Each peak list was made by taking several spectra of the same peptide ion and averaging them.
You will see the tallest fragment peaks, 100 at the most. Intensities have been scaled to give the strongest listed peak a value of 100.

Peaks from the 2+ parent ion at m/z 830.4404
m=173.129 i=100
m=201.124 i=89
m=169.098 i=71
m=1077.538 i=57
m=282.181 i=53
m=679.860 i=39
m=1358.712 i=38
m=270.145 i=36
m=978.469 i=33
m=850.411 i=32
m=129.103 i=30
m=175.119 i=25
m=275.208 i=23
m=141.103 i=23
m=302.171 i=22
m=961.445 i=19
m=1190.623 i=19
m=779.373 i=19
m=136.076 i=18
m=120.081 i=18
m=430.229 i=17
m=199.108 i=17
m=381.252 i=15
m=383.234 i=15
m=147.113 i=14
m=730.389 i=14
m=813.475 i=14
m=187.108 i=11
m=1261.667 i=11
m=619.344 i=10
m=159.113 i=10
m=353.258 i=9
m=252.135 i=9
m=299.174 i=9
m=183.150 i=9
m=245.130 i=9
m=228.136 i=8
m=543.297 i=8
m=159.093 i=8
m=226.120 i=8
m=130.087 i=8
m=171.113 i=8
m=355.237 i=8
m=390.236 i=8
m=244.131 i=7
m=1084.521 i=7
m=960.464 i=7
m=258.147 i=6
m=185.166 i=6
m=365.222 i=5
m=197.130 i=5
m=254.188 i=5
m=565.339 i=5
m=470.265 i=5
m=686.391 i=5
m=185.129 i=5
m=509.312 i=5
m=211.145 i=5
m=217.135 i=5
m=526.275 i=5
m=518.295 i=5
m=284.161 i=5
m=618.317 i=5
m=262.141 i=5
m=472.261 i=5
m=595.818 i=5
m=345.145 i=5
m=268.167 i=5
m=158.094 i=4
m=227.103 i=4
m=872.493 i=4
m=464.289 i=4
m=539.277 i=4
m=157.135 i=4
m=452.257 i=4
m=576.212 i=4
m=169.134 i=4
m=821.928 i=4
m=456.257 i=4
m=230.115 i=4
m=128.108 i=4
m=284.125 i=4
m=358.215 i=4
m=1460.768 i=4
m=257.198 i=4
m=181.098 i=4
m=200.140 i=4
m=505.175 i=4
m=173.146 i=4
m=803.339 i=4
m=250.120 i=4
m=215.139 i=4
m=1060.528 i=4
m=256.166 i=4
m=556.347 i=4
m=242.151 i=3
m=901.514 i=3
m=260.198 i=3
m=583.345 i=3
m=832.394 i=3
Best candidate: TVTPAIVQAC(cam)TQDKK
ID confidence: 0.99
Alternative assignments: none in contention
Chemical formula: C70H122N20O24S
Theoretical neutral mass: 1658.8662 Da
Ion assignments: y1-H2O at 129.103 | y1-NH3 at 130.087 | internal PA-CO at 141.103 | y1 at 147.113 | internal AI-CO at 157.135 | internal PA at 169.098 | internal TP-CO at 171.113 | a2 at 173.129 | internal TP-H2O at 181.098 | internal AI at 185.129 | internal TP at 199.108 | internal VQ-CO at 200.140 | b2 at 201.124 | internal VQ at 228.136 | internal TQ at 230.115 | internal DK at 244.131 | internal TPA-H2O at 252.135 | y2-H2O at 257.198 | internal TPA at 270.145 | y2 at 275.208 | internal PAI at 282.181 | b3-H2O at 284.161 | internal VQA at 299.174 | b3 at 302.171 | internal TQD at 345.145 | internal PAIV at 381.252 | internal TPAI at 383.234 | y3 at 390.236 | b5 at 470.265 | internal C(cam)TQD at 505.175 | internal PAIVQ at 509.312 | y4 at 518.295 | y9²⁺ at 539.277 | b6-H2O at 565.339 | b6 at 583.345 | y10²⁺ at 595.818 | y5 at 619.344 | y12²⁺ at 679.860 | y13²⁺ at 730.389 | y6 at 779.373 | p-NH3²⁺ at 821.928 | y7-H2O at 832.394 | y7 at 850.411 | y8-H2O at 960.464 | y8-NH3 at 961.445 | y8 at 978.469 | y9 at 1077.538 | y10 at 1190.623 | y11 at 1261.667 | y12 at 1358.712

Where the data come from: The sample under study is from Escherichia coli. Fragmentation technique: HCD.